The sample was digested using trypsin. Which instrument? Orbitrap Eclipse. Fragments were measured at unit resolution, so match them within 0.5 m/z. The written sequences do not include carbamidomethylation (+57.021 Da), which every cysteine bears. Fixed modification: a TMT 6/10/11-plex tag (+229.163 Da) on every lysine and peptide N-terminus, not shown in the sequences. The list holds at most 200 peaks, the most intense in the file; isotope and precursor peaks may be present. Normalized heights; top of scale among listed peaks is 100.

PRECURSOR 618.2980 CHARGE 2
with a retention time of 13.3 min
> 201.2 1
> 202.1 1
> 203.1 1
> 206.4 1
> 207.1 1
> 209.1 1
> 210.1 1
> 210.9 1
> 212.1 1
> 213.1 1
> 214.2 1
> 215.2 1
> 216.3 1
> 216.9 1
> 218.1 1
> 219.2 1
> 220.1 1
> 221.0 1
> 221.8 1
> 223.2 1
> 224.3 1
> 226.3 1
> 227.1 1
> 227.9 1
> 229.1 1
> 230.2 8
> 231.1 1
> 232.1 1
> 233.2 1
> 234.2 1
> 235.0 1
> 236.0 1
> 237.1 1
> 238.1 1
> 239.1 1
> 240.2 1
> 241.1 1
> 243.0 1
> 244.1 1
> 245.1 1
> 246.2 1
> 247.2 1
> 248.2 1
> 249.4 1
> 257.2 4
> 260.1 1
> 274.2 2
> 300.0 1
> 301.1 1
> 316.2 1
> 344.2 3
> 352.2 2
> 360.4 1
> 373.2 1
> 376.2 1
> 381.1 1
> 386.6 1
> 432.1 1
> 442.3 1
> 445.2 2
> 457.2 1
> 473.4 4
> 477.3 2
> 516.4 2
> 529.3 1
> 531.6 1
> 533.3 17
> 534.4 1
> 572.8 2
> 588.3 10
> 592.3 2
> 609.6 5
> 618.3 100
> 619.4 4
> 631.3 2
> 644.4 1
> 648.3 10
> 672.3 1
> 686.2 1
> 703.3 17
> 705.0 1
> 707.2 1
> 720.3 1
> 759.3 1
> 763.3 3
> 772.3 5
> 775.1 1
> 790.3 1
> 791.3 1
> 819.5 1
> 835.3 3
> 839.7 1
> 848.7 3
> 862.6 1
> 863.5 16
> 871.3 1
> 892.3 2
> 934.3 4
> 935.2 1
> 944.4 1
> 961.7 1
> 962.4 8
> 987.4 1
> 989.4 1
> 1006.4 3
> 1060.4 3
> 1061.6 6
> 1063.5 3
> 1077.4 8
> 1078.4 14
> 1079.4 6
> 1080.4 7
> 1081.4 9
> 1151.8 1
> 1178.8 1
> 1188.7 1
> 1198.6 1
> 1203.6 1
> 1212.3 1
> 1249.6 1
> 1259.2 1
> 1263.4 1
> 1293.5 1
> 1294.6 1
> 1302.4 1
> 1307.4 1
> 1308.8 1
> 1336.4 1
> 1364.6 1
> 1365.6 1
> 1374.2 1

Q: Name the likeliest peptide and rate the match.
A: NEDDCVVR
Match confidence: 0.99
Close rivals: -

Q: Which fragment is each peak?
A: 703.3 (b4), 533.3 (y4), 863.5 (b5), 648.3 (y5), 588.3 (b3), 962.4 (b6), 1061.6 (b7), 609.6 (p-H2O²⁺), 473.4 (b2), 257.2 (y2-NH3), 763.3 (y6), 344.2 (b1), 274.2 (y2), 892.3 (y7), 445.2 (a2), 631.3 (y5-NH3), 534.4 (y4 isotope), 316.2 (a1), 373.2 (y3), 686.2 (b4-NH3), 944.4 (b6-H2O)

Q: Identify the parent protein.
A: Integrin beta-3 (Itgb3, O54890), residues 684 to 691 (not unique: other genes encoding it, 1).

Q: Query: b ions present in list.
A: b1, b2, b3, b4, b5, b6 and b7.

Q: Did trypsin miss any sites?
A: No, none.